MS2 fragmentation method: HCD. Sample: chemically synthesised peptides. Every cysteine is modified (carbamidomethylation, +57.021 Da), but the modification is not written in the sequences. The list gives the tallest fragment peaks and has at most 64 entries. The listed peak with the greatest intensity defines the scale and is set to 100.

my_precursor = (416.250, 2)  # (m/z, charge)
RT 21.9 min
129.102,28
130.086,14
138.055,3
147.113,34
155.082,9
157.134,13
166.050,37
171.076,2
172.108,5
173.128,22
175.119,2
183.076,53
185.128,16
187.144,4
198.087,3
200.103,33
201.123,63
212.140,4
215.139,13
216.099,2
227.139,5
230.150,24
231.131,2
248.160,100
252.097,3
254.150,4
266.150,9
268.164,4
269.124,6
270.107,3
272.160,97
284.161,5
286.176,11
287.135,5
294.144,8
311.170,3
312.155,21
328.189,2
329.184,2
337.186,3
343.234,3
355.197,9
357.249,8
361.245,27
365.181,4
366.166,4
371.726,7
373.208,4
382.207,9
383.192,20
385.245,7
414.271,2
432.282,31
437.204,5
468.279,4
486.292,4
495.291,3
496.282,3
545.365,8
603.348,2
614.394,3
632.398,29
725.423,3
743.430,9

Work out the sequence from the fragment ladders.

The precursor appears at m/z 416.250 with charge 2+; its neutral mass is 830.485 Da.

y series, read from the C-terminus, beginning at water plus a proton (19.018):
y1 147.113: +128.095 = K
y2 248.160: +101.047 = T
y3 361.245: +113.085 = L/I
y4 432.282: +71.037 = A
y5 545.365: +113.083 = L/I
y6 632.398: +87.033 = S
Gap between the last y ion and the whole peptide (MH+): 199.09 = a gap that fits A + Q (order open)

b ions: N-terminus first, starting mass one proton (1.007):
b2 200.103: +199.096 = a gap that fits A + Q (order open)
b3 287.135: +87.032 = S

Partial sequence: {199.096}SLALTK. Read L as L or I.

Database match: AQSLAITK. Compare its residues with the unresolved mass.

199.096: AQ, 199.096 by calculation
The whole peptide comes to 830.486 Da, against 830.485 measured.

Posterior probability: 0.99
Labelled peaks:
129.102	y1-18
130.086	y1-17
147.113	y1
157.134	internal LA-28
172.108	a2
173.128	internal SL-28
183.076	b2-17
185.128	internal LA
187.144	internal IT-28
198.087	internal QS-18
200.103	b2
201.123	internal SL
215.139	internal IT
216.099	internal QS
230.150	y2-18
231.131	y2-17
248.160	y2
254.150	internal SLA-18
268.164	internal AIT-18
269.124	b3-18
270.107	b3-17
272.160	internal SLA
286.176	internal AIT
287.135	b3
311.170	internal QSL-18
329.184	internal QSL
343.234	y3-18
361.245	y3
371.726	y7-18^2+
382.207	b4-18
383.192	b4-17
385.245	internal SLAI
414.271	y4-18
432.282	y4
545.365	y5
632.398	y6
743.430	y7-17